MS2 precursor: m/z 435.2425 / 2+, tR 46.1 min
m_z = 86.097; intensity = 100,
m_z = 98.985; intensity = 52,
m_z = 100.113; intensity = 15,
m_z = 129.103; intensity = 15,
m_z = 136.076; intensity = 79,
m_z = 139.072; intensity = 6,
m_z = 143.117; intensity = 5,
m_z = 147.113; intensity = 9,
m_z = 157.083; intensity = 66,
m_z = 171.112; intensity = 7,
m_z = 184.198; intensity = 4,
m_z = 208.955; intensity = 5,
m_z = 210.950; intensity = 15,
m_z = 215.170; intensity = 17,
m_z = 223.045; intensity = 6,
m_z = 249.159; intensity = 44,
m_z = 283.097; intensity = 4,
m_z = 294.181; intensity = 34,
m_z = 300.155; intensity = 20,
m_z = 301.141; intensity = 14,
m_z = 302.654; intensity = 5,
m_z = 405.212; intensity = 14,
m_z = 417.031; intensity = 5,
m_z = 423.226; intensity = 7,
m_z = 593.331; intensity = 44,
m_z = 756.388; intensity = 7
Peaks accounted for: 147.11 = y1 +K | 294.18 = y2 +F | 423.23 = y3 +E | 593.33 = y5 +GL | 756.39 = y6 +Y | 129.10 = y1-H2O | 405.21 = y3-H2O | 249.16 = a2 | 143.12 = GL-CO internal | 171.11 = GL internal | 300.16 = GLE internal | 86.10 = immonium L/I | 136.08 = immonium Y
Putative peptide: LYGLEFK, very strong
Calculated monoisotopic mass: 868.4695 Da
Precursor error: +1.1 ppm
Backbone bonds with an ion: 5 of 6
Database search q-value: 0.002
Observed mass: 868.470 Da

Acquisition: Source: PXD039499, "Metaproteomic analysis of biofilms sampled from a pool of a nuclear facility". The peptides come from proteins digested with trypsin. What were the spectra measured on? Q Exactive HF.